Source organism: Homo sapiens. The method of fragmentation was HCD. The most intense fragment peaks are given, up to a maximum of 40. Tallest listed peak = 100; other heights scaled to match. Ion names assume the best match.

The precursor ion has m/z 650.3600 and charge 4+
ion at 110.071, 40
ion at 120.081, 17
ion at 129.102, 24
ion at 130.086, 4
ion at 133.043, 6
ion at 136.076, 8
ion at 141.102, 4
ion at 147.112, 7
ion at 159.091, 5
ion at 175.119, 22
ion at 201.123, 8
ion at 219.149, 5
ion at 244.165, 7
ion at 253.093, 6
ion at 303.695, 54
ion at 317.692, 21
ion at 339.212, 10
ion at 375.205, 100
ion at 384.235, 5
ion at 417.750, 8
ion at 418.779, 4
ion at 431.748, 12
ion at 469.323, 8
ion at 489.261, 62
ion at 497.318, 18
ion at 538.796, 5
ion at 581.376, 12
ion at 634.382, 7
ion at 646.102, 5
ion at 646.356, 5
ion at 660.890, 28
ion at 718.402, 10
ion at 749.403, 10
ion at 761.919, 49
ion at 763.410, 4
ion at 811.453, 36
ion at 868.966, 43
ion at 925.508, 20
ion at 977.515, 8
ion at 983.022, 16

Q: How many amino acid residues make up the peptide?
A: The peptide is 22 residues long.

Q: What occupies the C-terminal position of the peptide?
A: Arginine (R)

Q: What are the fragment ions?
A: 175.119 [y1] | 581.376 [y5] | 418.779 [y7^2+] | 660.890 [y11^2+] | 718.402 [y12^2+] | 761.919 [y13^2+] | 811.453 [y14^2+] | 868.966 [y15^2+] | 925.508 [y16^2+] | 983.022 [y17^2+] | 384.235 [b3] | 497.318 [b4] | 634.382 [b5] | 317.692 [b5^2+] | 749.403 [b6] | 375.205 [b6^2+] | 431.748 [b7^2+] | 977.515 [b8] | 489.261 [b8^2+] | 538.796 [b9^2+] | 469.323 [a4] | 646.102 [precursor-17^4+] | 253.093 [int. HD] | 110.071 [imm. H] | 646.356 [precursor-17^4+ iso1]

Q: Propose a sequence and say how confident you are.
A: LRNLHDLDVSDNQLERVPPVIR
Probability correct: 99%

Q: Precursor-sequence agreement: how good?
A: Error in ppm: +2.7 (calculated m/z 650.3582).

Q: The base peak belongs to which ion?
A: At m/z 375.205 the ion is b6^2+, which denotes the first 6 residues (LRNLHD), charge 2+.

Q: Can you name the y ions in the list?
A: y1, y5, y7, y11, y12, y13, y14, y15, y16 and y17.